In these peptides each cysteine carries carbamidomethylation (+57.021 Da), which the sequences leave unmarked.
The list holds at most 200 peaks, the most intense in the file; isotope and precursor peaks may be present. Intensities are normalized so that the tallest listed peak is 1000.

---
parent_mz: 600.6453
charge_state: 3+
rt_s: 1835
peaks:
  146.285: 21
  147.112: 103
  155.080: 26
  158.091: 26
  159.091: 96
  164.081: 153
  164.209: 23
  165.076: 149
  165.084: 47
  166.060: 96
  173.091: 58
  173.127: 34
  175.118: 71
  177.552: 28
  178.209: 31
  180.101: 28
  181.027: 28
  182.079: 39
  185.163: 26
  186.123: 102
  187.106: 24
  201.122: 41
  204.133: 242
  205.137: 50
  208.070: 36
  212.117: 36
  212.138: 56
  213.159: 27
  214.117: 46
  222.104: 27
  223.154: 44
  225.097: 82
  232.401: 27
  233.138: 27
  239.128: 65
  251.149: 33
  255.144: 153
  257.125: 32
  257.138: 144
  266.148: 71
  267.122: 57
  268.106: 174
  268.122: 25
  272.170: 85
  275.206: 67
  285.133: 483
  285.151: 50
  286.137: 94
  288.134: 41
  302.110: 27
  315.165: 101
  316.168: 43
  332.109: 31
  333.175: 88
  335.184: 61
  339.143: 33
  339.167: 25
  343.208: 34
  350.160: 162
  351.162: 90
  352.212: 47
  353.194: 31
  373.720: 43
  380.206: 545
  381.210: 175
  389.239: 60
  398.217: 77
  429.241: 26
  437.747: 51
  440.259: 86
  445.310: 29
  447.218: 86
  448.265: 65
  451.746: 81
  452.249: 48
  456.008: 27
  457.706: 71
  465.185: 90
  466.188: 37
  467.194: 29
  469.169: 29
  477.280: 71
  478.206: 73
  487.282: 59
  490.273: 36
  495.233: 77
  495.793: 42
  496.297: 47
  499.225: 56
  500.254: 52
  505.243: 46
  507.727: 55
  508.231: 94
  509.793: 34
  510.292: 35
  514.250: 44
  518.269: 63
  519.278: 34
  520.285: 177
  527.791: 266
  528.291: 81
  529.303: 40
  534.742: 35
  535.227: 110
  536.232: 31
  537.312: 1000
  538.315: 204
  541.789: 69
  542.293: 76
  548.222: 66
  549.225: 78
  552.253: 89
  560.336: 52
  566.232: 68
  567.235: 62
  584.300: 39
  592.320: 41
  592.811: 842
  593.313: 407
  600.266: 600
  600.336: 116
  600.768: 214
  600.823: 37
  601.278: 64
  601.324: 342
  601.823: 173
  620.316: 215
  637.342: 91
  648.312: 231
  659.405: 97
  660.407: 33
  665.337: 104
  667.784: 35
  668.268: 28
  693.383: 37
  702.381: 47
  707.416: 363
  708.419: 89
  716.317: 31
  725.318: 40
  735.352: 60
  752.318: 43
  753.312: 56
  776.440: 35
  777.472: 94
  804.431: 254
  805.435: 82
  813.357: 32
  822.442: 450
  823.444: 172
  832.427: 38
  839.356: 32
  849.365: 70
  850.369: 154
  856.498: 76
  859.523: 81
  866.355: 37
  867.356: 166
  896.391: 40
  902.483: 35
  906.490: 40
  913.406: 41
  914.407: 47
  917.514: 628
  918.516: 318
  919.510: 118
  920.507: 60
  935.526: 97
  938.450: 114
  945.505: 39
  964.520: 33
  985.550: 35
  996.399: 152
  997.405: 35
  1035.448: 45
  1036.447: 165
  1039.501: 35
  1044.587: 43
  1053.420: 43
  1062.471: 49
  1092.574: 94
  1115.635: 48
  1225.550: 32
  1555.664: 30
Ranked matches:
* GPNEGMVAGQSLVDAVKK, 90%
Theoretical neutral mass: 1798.9247 Da
Precursor mass error: -5.9 ppm
Intensity explained: 3%
Cleavages seen: 9 of 17
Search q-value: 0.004
Protein match: Beta-N-acetylglucosaminidase-like protein Glycoside hydrolase family 20 (Fjoh_4556, A5FB64)
Location: 401-418
Species: Flavobacterium johnsoniae
Fragment ions: 147.112: y1, 275.206: y2, 445.310: y4, 560.336: y5, 659.405: y6, 859.523: y8, 1115.635: y11, 155.080: b2, 813.357: b9, 668.268: b7-17, 660.407: y6 iso1

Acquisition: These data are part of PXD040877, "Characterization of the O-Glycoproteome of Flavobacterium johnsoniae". The sample material stems from Flavobacterium johnsoniae UW101. Recorded for this sample: strain: UW101; material: soluble fraction; extract: SDS-PAGE gel bands, trypsin digest. The digest was prepared with trypsin. Which instrument? Orbitrap Fusion Lumos.